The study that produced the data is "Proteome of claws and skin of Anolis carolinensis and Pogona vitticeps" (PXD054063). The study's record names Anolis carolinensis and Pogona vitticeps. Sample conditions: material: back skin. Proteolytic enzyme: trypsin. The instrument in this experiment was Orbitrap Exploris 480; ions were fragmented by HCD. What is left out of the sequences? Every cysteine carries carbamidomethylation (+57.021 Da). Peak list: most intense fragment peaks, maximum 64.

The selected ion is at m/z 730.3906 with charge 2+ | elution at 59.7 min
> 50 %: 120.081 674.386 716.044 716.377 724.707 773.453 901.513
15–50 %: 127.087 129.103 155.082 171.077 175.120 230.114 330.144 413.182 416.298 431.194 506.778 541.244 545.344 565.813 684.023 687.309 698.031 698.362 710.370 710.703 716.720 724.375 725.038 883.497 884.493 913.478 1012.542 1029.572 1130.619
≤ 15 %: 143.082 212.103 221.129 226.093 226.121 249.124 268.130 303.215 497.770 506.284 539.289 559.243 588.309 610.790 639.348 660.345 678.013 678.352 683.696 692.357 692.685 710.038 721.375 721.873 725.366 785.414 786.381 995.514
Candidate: (pyro)-QAFTQQVEELKR
Estimated confidence: 0.90
Formula: C64H102N18O21; Calculated mass: 1458.7467 Da; Error: +13.7 ppm; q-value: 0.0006; Order not fixed by the main ion series: Q1-A2
Matched peaks: 120.08: imm F; 155.08: a2; 175.12: y1; 212.10: TQ-H2O internal; 221.13: FT-CO internal; 230.11: TQ internal; 249.12: FT internal; 303.22: y2; 330.14: b3; 413.18: b4-H2O; 416.30: y3; 431.19: b4; 506.28: y8-H2O²⁺; 506.78: y8-NH3²⁺; 541.24: b5-H2O; 545.34: y4; 565.81: y9²⁺; 639.35: y10²⁺; 674.39: y5; 687.31: b6; 721.38: precursor-H2O²⁺; 721.87: precursor-NH3²⁺; 773.45: y6; 786.38: b7; 883.50: y7-H2O; 884.49: y7-NH3; 901.51: y7; 1012.54: y8-NH3; 1029.57: y8; 1130.62: y9